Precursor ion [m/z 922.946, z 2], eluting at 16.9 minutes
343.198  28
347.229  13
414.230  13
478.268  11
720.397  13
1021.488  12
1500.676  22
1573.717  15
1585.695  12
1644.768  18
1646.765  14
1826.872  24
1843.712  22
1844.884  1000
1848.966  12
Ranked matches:
1. LSAALAC[+57.0215]HDADLEMSLK (confidence 90%)
PTMs: carbamidomethylation on C7
Formula: C77H129N21O27S2
Share of listed intensity explained: 90%
Source protein: Uncharacterized protein (Amuc_1936, B2UNN3)
Annotated peaks: b4 at 343.198; y3 at 347.229; y4 at 478.268; y6 at 720.397; y9 at 1021.488; b15 at 1585.695; y15 at 1644.768; precursor at 1844.884

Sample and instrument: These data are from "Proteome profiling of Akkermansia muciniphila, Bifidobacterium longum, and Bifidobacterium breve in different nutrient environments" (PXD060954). The sample was prepared from Akkermansia muciniphila ATCC BAA-835. Experimental condition: strain: ATCC BAA-835; treatment: monoculture; medium: BHI base medium; material: cell pellet; time: 24 h. The peptides come from proteins digested with trypsin. Acquisition was done on timsTOF Pro.